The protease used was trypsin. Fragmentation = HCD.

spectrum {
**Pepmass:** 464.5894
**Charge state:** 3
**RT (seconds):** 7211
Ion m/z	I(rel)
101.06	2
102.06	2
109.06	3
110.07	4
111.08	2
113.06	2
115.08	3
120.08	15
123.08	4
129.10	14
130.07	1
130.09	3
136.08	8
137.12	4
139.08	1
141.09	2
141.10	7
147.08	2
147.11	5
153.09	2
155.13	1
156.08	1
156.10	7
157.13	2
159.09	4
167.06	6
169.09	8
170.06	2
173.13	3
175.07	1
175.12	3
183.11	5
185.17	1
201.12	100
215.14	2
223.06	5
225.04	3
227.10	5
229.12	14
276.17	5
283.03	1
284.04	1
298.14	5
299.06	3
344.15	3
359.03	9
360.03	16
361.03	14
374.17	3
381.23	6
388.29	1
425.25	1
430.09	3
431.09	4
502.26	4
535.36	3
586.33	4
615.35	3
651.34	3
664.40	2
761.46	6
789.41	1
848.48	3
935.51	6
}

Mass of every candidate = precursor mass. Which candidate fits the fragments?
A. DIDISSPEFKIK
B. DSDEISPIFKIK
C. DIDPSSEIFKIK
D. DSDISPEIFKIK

Option A, DIDISSPEFKIK.

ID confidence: very high, 99%
Explained peaks: y1 147.11; y3 388.29; y4 535.36; y5 664.40; y6 761.46; y6++ 381.23; y7 848.48; y8 935.51; b2 229.12; b3 344.15; y1-H2O 129.10; y1-NH3 130.09; a2 201.12; internal-SS-CO 147.08; internal-SS 175.07; internal-PE 227.10; internal-FK 276.17; internal-PEF 374.17; internal-PEFKI 615.35; imm. E 102.06; imm. F 120.08